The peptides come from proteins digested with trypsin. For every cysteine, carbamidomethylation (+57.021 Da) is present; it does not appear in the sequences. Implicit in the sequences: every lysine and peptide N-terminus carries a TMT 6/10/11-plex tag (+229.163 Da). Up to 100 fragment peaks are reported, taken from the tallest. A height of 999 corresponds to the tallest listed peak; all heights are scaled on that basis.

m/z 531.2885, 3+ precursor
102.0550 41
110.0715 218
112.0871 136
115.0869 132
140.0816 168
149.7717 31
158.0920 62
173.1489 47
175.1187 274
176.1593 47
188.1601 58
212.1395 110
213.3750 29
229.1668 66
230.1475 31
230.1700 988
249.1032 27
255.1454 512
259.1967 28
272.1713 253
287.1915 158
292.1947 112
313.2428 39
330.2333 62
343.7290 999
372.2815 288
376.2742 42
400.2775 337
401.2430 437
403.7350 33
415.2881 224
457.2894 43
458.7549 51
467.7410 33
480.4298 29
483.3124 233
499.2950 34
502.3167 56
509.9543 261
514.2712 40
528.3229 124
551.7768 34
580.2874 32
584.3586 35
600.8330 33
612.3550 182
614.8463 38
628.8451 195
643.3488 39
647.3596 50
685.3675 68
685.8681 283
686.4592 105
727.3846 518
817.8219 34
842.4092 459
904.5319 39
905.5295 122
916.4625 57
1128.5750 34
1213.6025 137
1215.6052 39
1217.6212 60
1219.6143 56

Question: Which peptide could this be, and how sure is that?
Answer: GLM(+15.99)EDDGKPR
Probability correct: 99%

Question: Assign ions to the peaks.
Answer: [(343.73, "y4^2"), (230.17, "tag ion"), (727.38, "b5-64"), (255.15, "y2-17"), (842.41, "b6-64"), (401.24, "y5^2"), (400.28, "b2"), (372.28, "a2"), (175.12, "y1"), (509.95, "precursor-64^3"), (272.17, "y2"), (483.31, "b3-64"), (612.36, "b4-64"), (287.19, "b1"), (112.09, "imm. R-17"), (158.09, "y1-17"), (458.75, "y6^2"), (102.06, "imm. E"), (514.27, "y7-18^2"), (259.20, "a1")]

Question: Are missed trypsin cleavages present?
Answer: It has none.

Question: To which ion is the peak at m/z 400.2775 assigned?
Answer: The annotation at m/z 400.2775 is b2, which stands for the first 2 residues (GL), charge 1+.

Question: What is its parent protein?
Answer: Ribosomal protein S6 kinase alpha-1 (RPS6KA1, Q15418), residues 385 to 394.

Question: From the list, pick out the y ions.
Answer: y1, y2, y4, y5 and y6.